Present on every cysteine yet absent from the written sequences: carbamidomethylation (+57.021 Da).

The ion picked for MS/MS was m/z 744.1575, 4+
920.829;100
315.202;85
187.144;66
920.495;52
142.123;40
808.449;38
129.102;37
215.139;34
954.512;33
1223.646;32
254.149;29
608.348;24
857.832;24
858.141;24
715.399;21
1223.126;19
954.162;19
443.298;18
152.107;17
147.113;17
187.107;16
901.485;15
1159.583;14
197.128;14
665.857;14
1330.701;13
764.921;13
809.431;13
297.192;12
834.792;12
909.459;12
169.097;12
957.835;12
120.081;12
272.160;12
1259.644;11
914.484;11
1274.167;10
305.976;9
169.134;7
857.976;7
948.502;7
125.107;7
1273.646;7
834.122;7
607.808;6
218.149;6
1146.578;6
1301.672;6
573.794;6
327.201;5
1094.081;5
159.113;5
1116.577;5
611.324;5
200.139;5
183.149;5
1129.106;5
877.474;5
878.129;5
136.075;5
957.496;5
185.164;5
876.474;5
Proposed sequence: LTGMAFRVPTANVSVVDLTCRLEKPAK
Confidence: very high
PTMs: only the fixed ones
Calculated monoisotopic mass: 2972.5940 Da
Error: +2.3 ppm
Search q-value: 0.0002
Protein's organism: Homo sapiens
Precursor neutral mass: 2972.601 Da
Order taken from the database: M4-A5, F6-V8, P9-N12, L18-E23
Peak labels:
ion	m/z
Imm-F	120.08
y1-H2O	129.10
y1	147.11
int VS-CO	159.11
int PA	169.10
int VS	187.11
a2	187.14
b2-H2O	197.13
y2-H2O	200.14
b2	215.14
y2	218.15
b3-H2O	254.15
b3	272.16
y3-H2O	297.19
y3	315.20
y4	443.30
y10++	608.35
y11++	665.86
y12++	715.40
y13++	764.92
y14++	808.45
y22+++	834.12
y15++	857.98
b8	876.47
b8 isotope	877.47
y24+++	901.49
y25+++	920.50
y25+++ isotope	920.83
y26+++	954.16
b12	1259.64
y11	1330.70

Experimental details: Derived from Homo sapiens. Sample conditions: run type: fraction series; material: kidney cortex biopsy, pooled; fraction: gel slice 16. The protease used was trypsin. Instrument = Q Exactive HF.